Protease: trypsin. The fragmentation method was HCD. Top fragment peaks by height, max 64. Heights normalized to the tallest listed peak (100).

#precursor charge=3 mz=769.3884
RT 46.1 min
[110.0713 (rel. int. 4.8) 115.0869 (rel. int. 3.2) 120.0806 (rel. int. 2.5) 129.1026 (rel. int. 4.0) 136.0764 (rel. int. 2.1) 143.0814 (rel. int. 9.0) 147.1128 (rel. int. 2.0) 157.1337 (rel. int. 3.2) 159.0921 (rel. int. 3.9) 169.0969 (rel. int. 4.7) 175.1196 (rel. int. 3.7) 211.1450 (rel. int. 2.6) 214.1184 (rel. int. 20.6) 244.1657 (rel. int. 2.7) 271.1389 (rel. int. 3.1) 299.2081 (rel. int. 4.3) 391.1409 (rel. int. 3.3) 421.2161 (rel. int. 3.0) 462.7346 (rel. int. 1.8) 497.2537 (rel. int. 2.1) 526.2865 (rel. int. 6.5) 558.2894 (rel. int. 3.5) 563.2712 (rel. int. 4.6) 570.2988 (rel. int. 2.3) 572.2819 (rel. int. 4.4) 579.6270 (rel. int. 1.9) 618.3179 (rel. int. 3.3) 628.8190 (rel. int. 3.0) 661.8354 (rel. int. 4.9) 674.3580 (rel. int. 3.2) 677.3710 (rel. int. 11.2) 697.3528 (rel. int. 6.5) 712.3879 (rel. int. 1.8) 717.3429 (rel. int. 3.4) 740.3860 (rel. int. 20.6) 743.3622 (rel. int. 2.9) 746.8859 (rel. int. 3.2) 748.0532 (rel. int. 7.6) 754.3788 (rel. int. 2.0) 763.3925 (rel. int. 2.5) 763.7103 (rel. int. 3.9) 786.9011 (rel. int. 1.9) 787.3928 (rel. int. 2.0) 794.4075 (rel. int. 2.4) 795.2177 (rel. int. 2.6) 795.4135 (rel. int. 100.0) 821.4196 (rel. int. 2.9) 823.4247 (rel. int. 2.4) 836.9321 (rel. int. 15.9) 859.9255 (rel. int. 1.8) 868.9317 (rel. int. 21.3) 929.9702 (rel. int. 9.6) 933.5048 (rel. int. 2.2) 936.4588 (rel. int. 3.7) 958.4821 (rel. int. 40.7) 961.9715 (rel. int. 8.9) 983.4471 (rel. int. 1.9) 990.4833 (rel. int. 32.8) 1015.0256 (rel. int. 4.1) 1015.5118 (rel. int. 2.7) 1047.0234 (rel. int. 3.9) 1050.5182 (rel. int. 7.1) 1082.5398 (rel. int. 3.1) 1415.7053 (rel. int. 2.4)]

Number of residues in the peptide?
Length: 22 residues.

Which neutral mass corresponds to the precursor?
By the relation M = (m/z − 1.00728) × 3, M is 2305.143 Da.

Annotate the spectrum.
- y15²⁺, 795.4135
- y18-CH4SO²⁺, 958.4821
- y18²⁺, 990.4833
- y16²⁺, 868.9317
- b3, 214.1184
- y16-CH4SO²⁺, 836.9321
- y17-CH4SO²⁺, 929.9702
- b2, 143.0814
- y17²⁺, 961.9715
- parent-CH4SO³⁺, 748.0532
- y13²⁺, 697.3528
- y12²⁺, 661.8354
- int. PA, 169.0969
- y19-CH4SO²⁺, 1015.0256
- parent-NH3³⁺, 763.7103
- immonium W, 159.0921
- y19²⁺, 1047.0234
- y1, 175.1196
- b7, 717.3429
- y11²⁺, 618.3179
- int. GWM[+15.9949], 391.1409
- a2, 115.0869
- y14²⁺, 746.8859
- y20²⁺, 1082.5398
- parent-H2O³⁺, 763.3925
- b6, 570.2988
- y15-NH3²⁺, 786.9011
- y16-H2O²⁺, 859.9255

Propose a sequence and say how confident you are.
{"AAAIGWM[+15.9949]PVASGPMPAPPRQER": 0.99}

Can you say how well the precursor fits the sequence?
The error is -1.1 ppm, given a calculated m/z of 769.3893.